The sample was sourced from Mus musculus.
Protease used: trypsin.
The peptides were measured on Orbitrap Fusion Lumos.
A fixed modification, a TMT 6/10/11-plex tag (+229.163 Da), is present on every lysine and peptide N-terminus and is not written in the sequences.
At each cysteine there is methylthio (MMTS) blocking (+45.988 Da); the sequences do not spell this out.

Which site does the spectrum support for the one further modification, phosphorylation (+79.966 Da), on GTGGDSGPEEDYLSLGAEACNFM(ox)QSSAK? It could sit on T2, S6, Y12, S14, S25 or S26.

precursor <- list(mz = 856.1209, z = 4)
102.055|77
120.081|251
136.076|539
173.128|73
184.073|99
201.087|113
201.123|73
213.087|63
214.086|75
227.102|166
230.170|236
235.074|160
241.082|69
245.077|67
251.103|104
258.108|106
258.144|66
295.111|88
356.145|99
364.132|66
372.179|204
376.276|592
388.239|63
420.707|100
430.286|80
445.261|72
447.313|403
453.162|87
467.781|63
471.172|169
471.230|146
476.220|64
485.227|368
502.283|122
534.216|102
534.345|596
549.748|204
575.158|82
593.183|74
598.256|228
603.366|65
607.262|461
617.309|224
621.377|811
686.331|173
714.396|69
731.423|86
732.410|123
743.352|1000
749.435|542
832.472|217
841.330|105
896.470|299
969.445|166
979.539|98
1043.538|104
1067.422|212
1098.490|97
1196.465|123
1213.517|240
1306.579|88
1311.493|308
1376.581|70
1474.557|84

The evidence from b3 at 445.261, b4 at 502.283 and b5 at 617.309 fits S6 and not T2. Modification at S6 explains b9 at 1067.422, b10 at 1196.465 and b11 at 1311.493; modification at Y12 does not. Localization to S6 is in line with b9 at 1067.422, b10 at 1196.465 and b11 at 1311.493; localization to S14 is not. Position of the modification: S6. Written out: GTGGDS(ph)GPEEDYLSLGAEACNFM(ox)QSSAK.

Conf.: 0.99
Peak identities:
| m/z | ion |
|---|---|
| 102.055 | E immonium |
| 120.081 | F immonium |
| 136.076 | Y immonium |
| 173.128 | int(LS-28) |
| 201.087 | int(AE) |
| 201.123 | int(LS) |
| 227.102 | int(PE) |
| 230.170 | whole tag |
| 245.077 | int(ED) |
| 258.108 | int(GAE) |
| 258.144 | int(SLG) |
| 295.111 | int(FM(ox)) |
| 356.145 | int(PEE) |
| 376.276 | y1 |
| 388.239 | b2 |
| 430.286 | y2-17 |
| 445.261 | b3 |
| 447.313 | y2 |
| 471.172 | int(PEED) |
| 502.283 | b4 |
| 534.345 | y3 |
| 603.366 | y4-18 |
| 617.309 | b5 |
| 621.377 | y4 |
| 686.331 | b6-98 |
| 731.423 | y5-18 |
| 732.410 | y5-17 |
| 743.352 | b7-98 |
| 749.435 | y5 |
| 832.472 | y6-64 |
| 841.330 | b7 |
| 896.470 | y6 |
| 969.445 | b9-98 |
| 979.539 | y7-64 |
| 1043.538 | y7 |
| 1067.422 | b9 |
| 1098.490 | b10-98 |
| 1196.465 | b10 |
| 1213.517 | b11-98 |
| 1306.579 | y9 |
| 1311.493 | b11 |
| 1376.581 | b12-98 |
| 1474.557 | b12 |